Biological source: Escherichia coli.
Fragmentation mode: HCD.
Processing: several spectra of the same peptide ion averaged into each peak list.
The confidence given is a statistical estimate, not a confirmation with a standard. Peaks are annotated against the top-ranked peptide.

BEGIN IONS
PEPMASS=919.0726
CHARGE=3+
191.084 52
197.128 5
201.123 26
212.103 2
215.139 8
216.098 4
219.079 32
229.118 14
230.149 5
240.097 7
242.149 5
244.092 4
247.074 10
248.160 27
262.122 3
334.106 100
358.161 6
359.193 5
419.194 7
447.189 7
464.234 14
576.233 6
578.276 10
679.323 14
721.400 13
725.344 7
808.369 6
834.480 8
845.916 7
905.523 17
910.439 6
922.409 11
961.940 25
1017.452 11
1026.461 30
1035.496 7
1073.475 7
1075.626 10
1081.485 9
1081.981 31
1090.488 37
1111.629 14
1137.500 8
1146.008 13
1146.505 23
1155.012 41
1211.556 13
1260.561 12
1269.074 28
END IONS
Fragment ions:
  248.16 y2
  464.23 y4
  578.28 y5
  679.32 y6
  808.37 y7
  922.41 y8
  1035.50 y9
  725.34 y12++
  845.92 y14++
  910.44 y15++
  961.94 y16++
  1026.46 y17++
  1090.49 y18++
  1155.01 y19++
  1211.56 y20++
  1269.07 y21++
  219.08 b2
  334.11 b3
  447.19 b4
  576.23 b5
  230.15 y2-H2O
  359.19 y3-H2O
  1081.49 y18-H2O++
  1081.98 y18-NH3++
  1146.01 y19-H2O++
  1260.56 y21-NH3++
  191.08 a2
  419.19 a4
  201.12 internal DL-CO
  216.10 internal TN
  229.12 internal DL
  242.15 internal QL
  244.09 internal NE
  247.07 internal MD
  358.16 internal DLE
  1146.51 y19-H2O++ 13C
Putative IDs: {"SMDLEQECEQLREELNETNSETK": "99%"}
Mods: none
Molecular formula: C109H179N31O48S2
Protein: DNA-directed RNA polymerase subunit beta' (rpoC, P0A8T7)
Protein positions: 191-213
Taxon: Escherichia coli